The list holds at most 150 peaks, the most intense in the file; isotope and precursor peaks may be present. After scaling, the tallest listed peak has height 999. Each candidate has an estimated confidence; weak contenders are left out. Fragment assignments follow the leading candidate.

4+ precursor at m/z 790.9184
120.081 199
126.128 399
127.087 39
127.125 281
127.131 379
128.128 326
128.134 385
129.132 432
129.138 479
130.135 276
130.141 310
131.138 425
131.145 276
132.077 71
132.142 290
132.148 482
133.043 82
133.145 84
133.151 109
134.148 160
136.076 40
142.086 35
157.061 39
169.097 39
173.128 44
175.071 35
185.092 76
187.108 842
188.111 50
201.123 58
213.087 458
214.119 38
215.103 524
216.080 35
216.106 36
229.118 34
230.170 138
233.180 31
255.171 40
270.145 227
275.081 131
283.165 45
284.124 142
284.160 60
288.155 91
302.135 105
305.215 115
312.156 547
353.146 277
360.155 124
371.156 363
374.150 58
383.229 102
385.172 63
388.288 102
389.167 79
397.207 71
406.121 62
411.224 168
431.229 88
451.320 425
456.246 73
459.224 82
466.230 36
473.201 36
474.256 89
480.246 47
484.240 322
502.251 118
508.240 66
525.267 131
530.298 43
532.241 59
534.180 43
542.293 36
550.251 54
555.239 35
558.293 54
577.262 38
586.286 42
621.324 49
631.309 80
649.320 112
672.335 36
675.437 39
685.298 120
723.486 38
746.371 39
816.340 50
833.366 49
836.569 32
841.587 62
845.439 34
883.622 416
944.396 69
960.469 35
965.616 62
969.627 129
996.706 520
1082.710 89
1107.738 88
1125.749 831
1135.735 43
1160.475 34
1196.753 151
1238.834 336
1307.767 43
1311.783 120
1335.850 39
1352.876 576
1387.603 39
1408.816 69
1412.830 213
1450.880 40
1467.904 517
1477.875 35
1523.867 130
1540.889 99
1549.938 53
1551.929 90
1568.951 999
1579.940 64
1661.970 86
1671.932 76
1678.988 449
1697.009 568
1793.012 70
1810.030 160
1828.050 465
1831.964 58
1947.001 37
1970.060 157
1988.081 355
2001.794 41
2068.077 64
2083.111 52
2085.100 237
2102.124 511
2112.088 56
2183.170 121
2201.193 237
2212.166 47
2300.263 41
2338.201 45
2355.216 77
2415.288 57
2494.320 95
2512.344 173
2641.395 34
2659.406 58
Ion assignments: 451.320 [y1 +K[TMTpro]], 883.622 [y2 +K[TMTpro]], 996.706 [y3 +L], 1125.749 [y4 +E], 1238.834 [y5 +L], 1352.876 [y6 +N], 1467.904 [y7 +D], 1568.951 [y8 +T], 1697.009 [y9 +Q], 1828.050 [y10 +M], 1988.081 [y11 +C[Carbamidomethyl]], 2102.124 [y12 +N], 2201.193 [y13 +V], 2300.263 [y14 +V], 2415.288 [y15 +D], 2512.344 [y16 +P], 2659.406 [y17 +F], 215.103 [b2 +DV], 302.135 [b3 +S], 389.167 [b4 +S], 502.251 [b5 +L], 649.320 [b6 +F], 746.371 [b7 +P], 960.469 [b9 +DV], 1107.738 [y4-18], 1335.850 [y6-17], 1450.880 [y7-17], 1551.929 [y8-17], 1678.988 [y9-18], 1810.030 [y10-18], 1970.060 [y11-18], 2085.100 [y12-17], 2183.170 [y13-18], 2494.320 [y16-18], 2641.395 [y17-18], 284.124 [b3-18], 371.156 [b4-18], 484.240 [b5-18], 631.309 [b6-18], 187.108 [a2], 474.256 [a5], 621.324 [a6], 157.061 [internal SS-18], 173.128 [internal SL-28], 175.071 [internal SS], 185.092 [internal PD-28], 201.123 [internal SL], 213.087 [internal PD], 214.119 [internal VN], 270.145 [internal SSL-18], 275.081 [internal NC[Carbamidomethyl]], 288.155 [internal SSL], 312.156 [internal PDV], 360.155 [internal FPD], 374.150 [internal VNC[Carbamidomethyl]], 406.121 [internal NC[Carbamidomethyl]M], 411.224 [internal PDVV], 459.224 [internal FPDV], 525.267 [internal PDVVN], 534.180 [internal NC[Carbamidomethyl]MQ], 675.437 [internal ELK[TMTpro]], 685.298 [internal PDVVNC[Carbamidomethyl]], 120.081 [immonium F], 133.043 [immonium C(cam)], 305.215 [tag ion], 126.128 [reporter ion], 127.125 [reporter ion], 127.131 [reporter ion], 128.128 [reporter ion], 128.134 [reporter ion], 129.132 [reporter ion], 129.138 [reporter ion], 130.135 [reporter ion], 130.141 [reporter ion], 131.138 [reporter ion], 131.145 [reporter ion], 132.142 [reporter ion], 132.148 [reporter ion], 133.145 [reporter ion], 133.151 [reporter ion], 134.148 [reporter ion], 188.111 [a2 iso1], 216.106 [b2 iso1]
Likeliest peptide: DVSSLFPDVVNC[Carbamidomethyl]MQTDNLELK[TMTpro]K[TMTpro]
Match confidence: secure, 99%
Modified residues: carbamidomethylation on C12, a TMTpro tag on K21 and a TMTpro tag on K22
Elemental formula: C125[13C]14H228N30[15N]4O44S2
Theoretical neutral mass: 3159.6441 Da
Backbone bonds with an ion: 20 of 21
From protein: AP-2 complex subunit beta (Ap2b1, P62944)
Protein's organism: Rattus norvegicus
Measured neutral mass: 3159.644 Da
Residues the ladder does not order: D1-V2

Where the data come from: The sample is from Rattus norvegicus. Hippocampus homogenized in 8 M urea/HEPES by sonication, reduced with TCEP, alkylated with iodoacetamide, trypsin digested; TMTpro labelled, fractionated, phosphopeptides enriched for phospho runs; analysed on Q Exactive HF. Sample details: material: hippocampus; time: young adult (8 weeks old at start); tmt mix: ethanol gavage and water gavage rats; fraction: 2. For digestion, trypsin was used. Measured on Q Exactive HF.